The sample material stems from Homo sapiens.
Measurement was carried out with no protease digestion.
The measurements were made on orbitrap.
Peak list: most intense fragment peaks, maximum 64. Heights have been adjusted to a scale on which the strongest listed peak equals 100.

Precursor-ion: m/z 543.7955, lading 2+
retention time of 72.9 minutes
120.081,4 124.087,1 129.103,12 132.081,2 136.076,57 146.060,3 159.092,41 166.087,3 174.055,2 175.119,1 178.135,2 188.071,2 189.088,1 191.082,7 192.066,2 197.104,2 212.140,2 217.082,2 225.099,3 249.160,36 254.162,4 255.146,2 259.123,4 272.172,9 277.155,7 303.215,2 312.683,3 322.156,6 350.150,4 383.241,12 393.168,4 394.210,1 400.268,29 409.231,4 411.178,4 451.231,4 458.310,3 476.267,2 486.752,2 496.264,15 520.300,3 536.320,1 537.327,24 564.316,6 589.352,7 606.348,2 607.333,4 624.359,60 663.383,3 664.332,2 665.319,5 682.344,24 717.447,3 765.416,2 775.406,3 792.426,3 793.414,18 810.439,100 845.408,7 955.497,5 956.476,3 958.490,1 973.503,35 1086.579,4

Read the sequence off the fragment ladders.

Precursor neutral mass is 1085.576 Da (m/z 543.7955, charge state 2+).

The y-ion series, read from the C-terminus, with a start of 19.018 (water plus a proton):
y2 303.215: +284.197 = a gap (could be K + R, in either order)
y3 400.268: +97.053 = P
y4 537.327: +137.059 = H
y5 624.359: +87.032 = S
y6 810.439: +186.080 = W
y7 973.503: +163.064 = Y
MH+ minus the last y ion: 113.08 = L/I

That gives LYWSHP<gap 284.197>; these steps do not settle the rest. L = Leu or Ile.

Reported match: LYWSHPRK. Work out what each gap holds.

Gap 284.197 -> RK (284.196)
Whole peptide: calculated 1085.577 Da, measured 1085.576.

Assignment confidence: 0.99
Ion assignments: 129.103 -> y1-H2O; 136.076 -> immonium Y; 159.092 -> immonium W; 197.104 -> int SH-CO; 225.099 -> int SH; 249.160 -> a2; 254.162 -> int PR; 277.155 -> b2; 303.215 -> y2; 312.683 -> y5++; 322.156 -> int YW-CO; 350.150 -> int YW; 383.241 -> y3-NH3; 393.168 -> int WSH-H2O; 400.268 -> y3; 411.178 -> int WSH; 520.300 -> y4-NH3; 537.327 -> y4; 606.348 -> y5-H2O; 607.333 -> y5-NH3; 624.359 -> y5; 792.426 -> y6-H2O; 793.414 -> y6-NH3; 810.439 -> y6; 955.497 -> y7-H2O; 956.476 -> y7-NH3; 973.503 -> y7